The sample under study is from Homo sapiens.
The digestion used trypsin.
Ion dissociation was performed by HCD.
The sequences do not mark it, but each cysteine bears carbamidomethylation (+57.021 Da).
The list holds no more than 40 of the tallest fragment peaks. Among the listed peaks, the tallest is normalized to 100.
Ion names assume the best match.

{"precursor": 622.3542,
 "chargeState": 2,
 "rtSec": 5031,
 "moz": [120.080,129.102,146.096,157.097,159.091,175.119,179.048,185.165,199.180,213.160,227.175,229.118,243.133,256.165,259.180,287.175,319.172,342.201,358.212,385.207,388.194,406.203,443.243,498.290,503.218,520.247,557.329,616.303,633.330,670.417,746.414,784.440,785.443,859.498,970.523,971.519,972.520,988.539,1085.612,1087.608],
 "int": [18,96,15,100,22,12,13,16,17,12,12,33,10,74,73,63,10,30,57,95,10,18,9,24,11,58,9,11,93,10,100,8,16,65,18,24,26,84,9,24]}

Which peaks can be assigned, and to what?
y1	175.119
y3	319.172
y4	406.203
y5	520.247
y6	633.330
y7	746.414
y8	859.498
y9	988.539
y10	1087.608
b1	157.097
b2	256.165
b3	385.207
b4	498.290
y4-H2O	388.194
y5-NH3	503.218
y6-NH3	616.303
y9-H2O	970.523
y9-NH3	971.519
a1	129.102
internal LL-CO	199.180
internal LL	227.175
internal VE	229.118
internal EL	243.133
internal VEL	342.201
y9-NH3 13C	972.520

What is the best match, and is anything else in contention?
1. (+43.01)-LVELLLNSGSR: 0.99